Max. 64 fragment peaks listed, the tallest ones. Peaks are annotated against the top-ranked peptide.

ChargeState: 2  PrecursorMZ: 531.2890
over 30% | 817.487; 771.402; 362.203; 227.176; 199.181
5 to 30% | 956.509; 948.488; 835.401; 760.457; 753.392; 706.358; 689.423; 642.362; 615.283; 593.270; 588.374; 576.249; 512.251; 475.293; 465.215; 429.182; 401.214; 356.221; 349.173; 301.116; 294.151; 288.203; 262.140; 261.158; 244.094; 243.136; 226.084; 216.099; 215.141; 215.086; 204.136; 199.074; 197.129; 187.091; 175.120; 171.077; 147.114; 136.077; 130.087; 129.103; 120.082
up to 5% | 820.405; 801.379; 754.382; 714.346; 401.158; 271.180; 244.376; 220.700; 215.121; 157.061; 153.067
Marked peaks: 147.114 is y1 +K | 294.151 is y2 +M[Oxidation] | 465.215 is y4 +GN | 593.270 is y5 +Q | 706.358 is y6 +I | 835.401 is y7 +E | 948.488 is y8 +L | 227.176 is b2 +LL | 356.221 is b3 +E | 129.103 is y1-H2O | 130.087 is y1-NH3 | 401.214 is y4-CH4SO | 576.249 is y5-NH3 | 642.362 is y6-CH4SO | 771.402 is y7-CH4SO | 199.181 is a2
Assignment: LLEIQGNM[Oxidation]K
Confidence: secure, 99%
Also possible: -
Molecular formula: C45H80N12O15S | Explained intensity: 48% | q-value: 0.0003 | Precursor neutral mass: 1060.563 Da

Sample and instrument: The sample is from Arabidopsis thaliana. Recorded for this sample: strain: Col-0; genotype: wild type; material: seedlings (cotyledons); treatment: none (no lincomycin); time: 6 days after sowing; extract: soluble protein fraction. The peptides come from proteins digested with trypsin. The mass spectrometer was Q Exactive.